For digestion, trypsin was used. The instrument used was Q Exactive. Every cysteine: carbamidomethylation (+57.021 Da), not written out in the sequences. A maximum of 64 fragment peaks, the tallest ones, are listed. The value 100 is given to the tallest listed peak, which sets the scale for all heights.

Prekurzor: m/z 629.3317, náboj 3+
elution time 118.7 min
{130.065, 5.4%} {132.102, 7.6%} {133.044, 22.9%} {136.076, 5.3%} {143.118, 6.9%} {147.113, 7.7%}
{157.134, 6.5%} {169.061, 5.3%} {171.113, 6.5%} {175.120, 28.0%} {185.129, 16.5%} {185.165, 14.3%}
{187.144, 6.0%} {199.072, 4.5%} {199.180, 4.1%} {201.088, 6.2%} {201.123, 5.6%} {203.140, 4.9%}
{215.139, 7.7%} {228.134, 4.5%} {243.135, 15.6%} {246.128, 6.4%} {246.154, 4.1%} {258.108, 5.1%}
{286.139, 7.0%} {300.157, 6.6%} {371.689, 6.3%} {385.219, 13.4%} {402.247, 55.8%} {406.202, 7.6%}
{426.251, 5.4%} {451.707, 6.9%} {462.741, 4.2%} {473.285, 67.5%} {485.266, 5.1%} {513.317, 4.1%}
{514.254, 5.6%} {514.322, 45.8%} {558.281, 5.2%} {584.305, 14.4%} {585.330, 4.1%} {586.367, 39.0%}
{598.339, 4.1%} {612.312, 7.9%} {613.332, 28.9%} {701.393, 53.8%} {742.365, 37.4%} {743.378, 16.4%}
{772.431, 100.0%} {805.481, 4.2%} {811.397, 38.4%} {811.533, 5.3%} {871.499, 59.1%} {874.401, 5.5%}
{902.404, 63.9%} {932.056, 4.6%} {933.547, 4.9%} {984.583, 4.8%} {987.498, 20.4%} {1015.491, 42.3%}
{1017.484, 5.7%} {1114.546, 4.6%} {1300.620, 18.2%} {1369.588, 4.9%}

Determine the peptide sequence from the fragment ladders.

In neutral form, the 3+ precursor at m/z 629.3317 has a mass of 1884.973 Da.

y series, reading in from the C-terminus, initial value water plus a proton (19.018):
y1 175.120: +156.102 = R
y2 246.154: +71.034 = A
y(n) 402.247: +156.093 = a gap, perhaps R, or G + V
y(n) 473.285: +71.038 = A
y(n) 586.367: +113.082 = L/I
y(n) 701.393: +115.026 = D
y(n) 772.431: +71.038 = A
y(n) 871.499: +99.068 = V
y(n) 984.583: +113.084 = L/I
MH+ minus the last y ion: 901.40 = residues left unassigned

b ions, from the N-terminus, starting at a proton (1.007):
b(n) 385.219: +384.212 = residues left unassigned
b(n) 514.254: +129.035 = E
b(n) 613.332: +99.078 = V
b(n) 742.365: +129.033 = E
b(n) 902.404: +160.039 = C(+57.02)
b(n) 1015.491: +113.087 = L/I
b(n) 1114.546: +99.055 = V
b(n) 1300.620: +186.074 = a gap, perhaps W, or A + D, or E + G

What the steps support is <384.212>EVECLVADLA<156.093>AR; they leave the rest open. L is written for L/I.

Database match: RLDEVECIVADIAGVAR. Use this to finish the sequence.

- RLD: calculated 384.212, observed 384.212
- GV: calculated 156.090, observed 156.093
Total: 1884.973 Da calculated, 1884.973 Da from the precursor.

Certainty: 0.99
Matched peaks:
133.044 imm(C(cam))
143.118 int VA-CO
157.134 int IA-CO
171.113 int VA
175.120 y_1
185.129 int IA
228.134 int AGV
246.154 y_2
286.139 int VAD
300.157 int ADI
371.689 b_6²⁺
385.219 b_3
402.247 y_4
451.707 b_7²⁺
473.285 y_5
514.254 b_4
584.305 b_10-H2O²⁺
586.367 y_6
613.332 b_5
701.393 y_7
742.365 b_6
772.431 y_8
871.499 y_9
902.404 b_7
984.583 y_10
987.498 a_8
1015.491 b_8
1114.546 b_9
1300.620 b_11